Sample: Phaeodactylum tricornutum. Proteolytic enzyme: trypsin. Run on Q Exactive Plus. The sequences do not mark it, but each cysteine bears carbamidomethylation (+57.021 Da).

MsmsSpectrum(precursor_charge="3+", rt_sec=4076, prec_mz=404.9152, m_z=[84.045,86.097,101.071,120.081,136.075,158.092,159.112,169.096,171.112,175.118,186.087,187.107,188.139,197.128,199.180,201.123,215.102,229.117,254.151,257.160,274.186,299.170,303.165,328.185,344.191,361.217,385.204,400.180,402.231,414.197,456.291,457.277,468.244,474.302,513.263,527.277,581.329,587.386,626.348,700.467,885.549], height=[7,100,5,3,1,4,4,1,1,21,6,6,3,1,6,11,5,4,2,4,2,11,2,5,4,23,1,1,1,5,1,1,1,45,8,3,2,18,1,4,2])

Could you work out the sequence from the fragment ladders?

Precursor (3+) at m/z 404.9152: neutral mass 1211.724 Da.

y ladder from the C-terminus, baseline water + proton = 19.018:
y1 175.118: +156.100 = R
y2 274.186: +99.068 = V
y3 361.217: +87.031 = S
y4 474.302: +113.085 = L/I
y5 587.386: +113.084 = L/I
y6 700.467: +113.081 = L/I
y8 885.549: +185.082 = possibly A + N, or G + Q
MH+ exceeds the last y ion by 327.18, corresponding to an unread stretch

b ladder, read from the N-terminal end, beginning with a proton (1.007):
b2 215.102: +214.095 = possibly D + V
b3 328.185: +113.083 = L/I
b4 385.204: +57.019 = G
b5 513.263: +128.059 = Q
b6 626.348: +113.085 = L/I

These steps get as far as <gap 214.095>LGQLLLSVR, leaving the gaps open. L = Leu or Ile.

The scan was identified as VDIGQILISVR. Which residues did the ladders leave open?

214.095: VD, 214.095 by calculation
The whole peptide comes to 1211.724 Da, against 1211.724 measured.

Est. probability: 0.99
What each peak is:
86.097 immonium L/I
474.302 y4
361.217 y3
175.118 y1
587.386 y5
299.170 internal-IGQ
201.123 internal-IS
513.263 b5
84.045 immonium Q-NH3
187.107 a2
186.087 internal-GQ
328.185 b3
101.071 immonium Q
215.102 b2
414.197 internal-DIGQ
229.117 internal-DI
158.092 y1-NH3
344.191 y3-NH3
257.160 y2-NH3
700.467 y6
885.549 y8
274.186 y2
385.204 b4
171.112 internal-IG
626.348 b6
456.291 y4-H2O
457.277 y4-NH3